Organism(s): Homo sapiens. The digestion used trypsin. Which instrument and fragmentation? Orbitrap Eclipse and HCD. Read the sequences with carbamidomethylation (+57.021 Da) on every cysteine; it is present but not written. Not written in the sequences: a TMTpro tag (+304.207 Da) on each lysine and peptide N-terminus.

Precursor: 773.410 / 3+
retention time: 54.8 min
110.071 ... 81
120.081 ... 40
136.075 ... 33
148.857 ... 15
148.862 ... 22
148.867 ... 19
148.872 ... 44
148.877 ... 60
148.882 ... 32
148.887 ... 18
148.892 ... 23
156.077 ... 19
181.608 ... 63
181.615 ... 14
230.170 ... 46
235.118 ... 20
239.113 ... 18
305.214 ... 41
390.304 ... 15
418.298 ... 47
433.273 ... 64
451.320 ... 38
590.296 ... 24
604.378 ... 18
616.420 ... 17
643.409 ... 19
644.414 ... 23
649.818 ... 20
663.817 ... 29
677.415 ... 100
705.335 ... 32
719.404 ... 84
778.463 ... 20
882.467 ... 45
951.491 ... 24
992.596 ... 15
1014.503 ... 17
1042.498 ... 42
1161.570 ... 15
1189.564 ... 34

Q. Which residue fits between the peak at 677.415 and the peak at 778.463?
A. The gap comes to 101.048. The residue that fits is threonine (T), residue mass 101.048.

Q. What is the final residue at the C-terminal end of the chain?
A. The residue is lysine (K).

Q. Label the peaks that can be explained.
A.
y1+ +K	451.32
y3+ +PE	677.42
y4+ +T	778.46
y6+ +TL	992.60
b1+ +L	418.30
b2+ +W	604.38
b3+ +D	719.40
b4+ +Y	882.47
b5+ +C	1042.50
b6+ +F	1189.56
b7++ +H	663.82
b8-H2O++	705.34
a1+	390.30
a5+	1014.50
a6+	1161.57
internal HT	239.11
imm H	110.07
imm F	120.08
imm Y	136.08
whole tag	305.21

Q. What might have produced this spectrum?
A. LWDYCFHTLTPEK
Reliability: 99%

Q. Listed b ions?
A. b1, b2, b3, b4, b5, b6 and b7.

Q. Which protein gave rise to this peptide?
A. Fatty acid 2-hydroxylase (FA2H, Q7L5A8), residues 354 to 366.

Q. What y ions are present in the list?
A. y1, y3, y4 and y6.